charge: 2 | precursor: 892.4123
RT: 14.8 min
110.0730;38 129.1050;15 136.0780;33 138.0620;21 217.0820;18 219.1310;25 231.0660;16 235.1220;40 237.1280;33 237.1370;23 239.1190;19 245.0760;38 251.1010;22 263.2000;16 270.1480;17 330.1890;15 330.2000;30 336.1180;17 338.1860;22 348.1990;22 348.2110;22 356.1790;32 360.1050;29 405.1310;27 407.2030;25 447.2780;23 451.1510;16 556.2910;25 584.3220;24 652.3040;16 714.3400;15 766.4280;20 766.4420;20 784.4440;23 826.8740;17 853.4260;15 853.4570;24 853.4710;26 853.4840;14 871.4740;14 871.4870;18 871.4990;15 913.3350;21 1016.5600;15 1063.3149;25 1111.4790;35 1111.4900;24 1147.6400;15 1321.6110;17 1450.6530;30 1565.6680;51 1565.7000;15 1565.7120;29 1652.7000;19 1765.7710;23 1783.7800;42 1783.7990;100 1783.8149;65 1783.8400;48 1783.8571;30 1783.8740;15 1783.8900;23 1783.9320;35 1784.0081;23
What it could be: {"LPHVHTVSYGDDEDSL": "99%"}
Precursor mass error: +2.2 ppm
From protein: Tripeptidyl-peptidase 1 (TPP1, O14773)
Residues: 317-332
Protein's organism: Homo sapiens
Observed mass: 1782.810 Da
Residues whose order the peaks leave open: L1-H3, T6-V7, Y9-D12
Peak annotations: 110.0730: Imm-H, 136.0780: Imm-Y, 219.1310: y2, 330.1890: b3-H2O, 336.1180: internal YGD, 348.1990: b3, 360.1050: internal DDE, 447.2780: b4, 584.3220: b5, 652.3040: b12-H2O++, 766.4420: b7-H2O, 784.4440: b7, 826.8740: b15++, 853.4710: b8-H2O, 871.4740: b8, 913.3350: y8, 1321.6110: b12, 1450.6530: b13, 1565.7000: b14, 1652.7000: b15, 1783.7990: prec

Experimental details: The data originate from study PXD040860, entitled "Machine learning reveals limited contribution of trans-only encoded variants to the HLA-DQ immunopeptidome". The sample under study is from Homo sapiens. Experimental condition: run type: fraction series; strain: IHW09084; material: HLA-homozygous B lymphoblastoid cells; medium: RPMI with 15% fetal bovine serum and sodium pyruvate; extract: HLA-DQ-bound peptides (SPVL3 antibody affinity eluate); fraction: RP-HPLC fraction 20. No enzymatic digestion preceded the measurement of these peptides. Measurements were performed with TripleTOF 5600 as the instrument.